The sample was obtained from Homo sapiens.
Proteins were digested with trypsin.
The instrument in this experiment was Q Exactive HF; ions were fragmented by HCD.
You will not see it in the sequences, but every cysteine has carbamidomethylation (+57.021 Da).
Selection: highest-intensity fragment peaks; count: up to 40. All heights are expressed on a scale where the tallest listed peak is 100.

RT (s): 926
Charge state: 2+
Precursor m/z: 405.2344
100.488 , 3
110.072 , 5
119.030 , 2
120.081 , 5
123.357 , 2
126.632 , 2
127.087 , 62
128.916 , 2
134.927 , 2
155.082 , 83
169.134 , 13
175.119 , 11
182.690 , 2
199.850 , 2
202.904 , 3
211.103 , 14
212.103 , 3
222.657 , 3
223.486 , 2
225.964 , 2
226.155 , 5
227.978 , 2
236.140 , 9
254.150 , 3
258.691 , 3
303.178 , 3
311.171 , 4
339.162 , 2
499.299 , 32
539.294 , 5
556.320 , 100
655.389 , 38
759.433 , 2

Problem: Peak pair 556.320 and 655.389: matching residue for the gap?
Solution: The gap is 99.069, which matches valine (V), residue mass 99.068.

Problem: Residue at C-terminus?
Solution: Arginine, i.e. R.

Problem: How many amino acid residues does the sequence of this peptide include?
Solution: A total of 9 residues.

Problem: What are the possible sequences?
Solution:
1) GPVGPVGAR, near certain, 99%

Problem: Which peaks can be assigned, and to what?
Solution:
127.087	a2
155.082	b2
175.119	y1
226.155	a3
236.140	b3-H2O
254.150	b3
303.178	y3
311.171	b4
499.299	y5
539.294	y6-NH3
556.320	y6
655.389	y7

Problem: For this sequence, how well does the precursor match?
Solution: From the calculated m/z, 405.2350, an error of -1.6 ppm follows.

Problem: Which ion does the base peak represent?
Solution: The ion y6 accounts for m/z 556.320: the last 6 residues (GPVGAR), charge 1+.